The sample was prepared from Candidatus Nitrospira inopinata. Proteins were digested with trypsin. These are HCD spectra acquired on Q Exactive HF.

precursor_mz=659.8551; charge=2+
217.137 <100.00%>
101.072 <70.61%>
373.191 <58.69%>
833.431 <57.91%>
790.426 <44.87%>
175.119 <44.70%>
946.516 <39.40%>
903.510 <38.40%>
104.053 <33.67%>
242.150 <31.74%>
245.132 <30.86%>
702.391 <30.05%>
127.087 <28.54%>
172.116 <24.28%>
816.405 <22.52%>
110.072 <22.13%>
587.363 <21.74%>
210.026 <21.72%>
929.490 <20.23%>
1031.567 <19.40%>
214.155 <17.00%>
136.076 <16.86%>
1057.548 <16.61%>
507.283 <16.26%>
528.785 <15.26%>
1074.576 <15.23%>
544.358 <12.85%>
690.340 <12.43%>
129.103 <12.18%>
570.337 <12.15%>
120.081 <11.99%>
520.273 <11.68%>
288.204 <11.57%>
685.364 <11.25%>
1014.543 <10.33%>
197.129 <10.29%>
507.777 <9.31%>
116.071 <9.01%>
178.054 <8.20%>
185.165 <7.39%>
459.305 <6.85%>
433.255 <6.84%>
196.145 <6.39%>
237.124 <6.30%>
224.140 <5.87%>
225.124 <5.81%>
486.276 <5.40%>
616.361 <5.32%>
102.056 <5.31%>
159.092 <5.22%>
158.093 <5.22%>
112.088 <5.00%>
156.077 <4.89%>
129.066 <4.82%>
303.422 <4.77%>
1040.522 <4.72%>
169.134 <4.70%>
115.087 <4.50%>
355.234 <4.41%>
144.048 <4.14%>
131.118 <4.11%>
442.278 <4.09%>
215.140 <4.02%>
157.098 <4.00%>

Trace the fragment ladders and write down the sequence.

Precursor record: m/z 659.8551 | charge 2+ | neutral mass 1317.696 Da.

The y ions, taken from the C-terminus, build up from water plus a proton (19.018):
y1 175.119: +156.101 = R
y2 288.204: +113.085 = L/I
y3 459.305: +171.101 = K(+43.01)
y4 587.363: +128.058 = Q
y5 702.391: +115.028 = D
y6 833.431: +131.040 = M
y7 946.516: +113.085 = L/I
y8 1074.576: +128.060 = Q
Mass difference, last y ion to MH+: 244.13 = possibly F + P, or L/I + M (order not shown)

We read the b series from the N-terminus, starting from a proton (1.007):
b2 245.132: +244.125 = possibly F + P, or L/I + M (order not shown)
b3 373.191: +128.059 = Q
b4 486.276: +113.085 = L/I

So far the sequence reads [gap 244.125]QLMDQK[Carbamyl]LR, with masses in place of the unread parts. Read L as L or I.

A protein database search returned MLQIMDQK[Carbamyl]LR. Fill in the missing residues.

244.125 Da is ML, whose residues add up to 244.125.
Total: 1317.690 Da calculated, 1317.696 Da from the precursor.

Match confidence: 90%
Fragment ions: 101.072 is Q immonium, 104.053 is M immonium, 112.088 is R-NH3 immonium, 158.093 is y1-NH3, 175.119 is y1, 214.155 is LQ-CO internal, 217.137 is a2, 242.150 is LQ internal, 245.132 is b2, 288.204 is y2, 355.234 is LQI internal, 373.191 is b3, 442.278 is y3-NH3, 459.305 is y3, 486.276 is b4, 528.785 is y8-H2O^2, 570.337 is y4-NH3, 587.363 is y4, 685.364 is y5-NH3, 702.391 is y5, 816.405 is y6-NH3, 833.431 is y6, 929.490 is y7-NH3, 946.516 is y7, 1057.548 is y8-NH3, 1074.576 is y8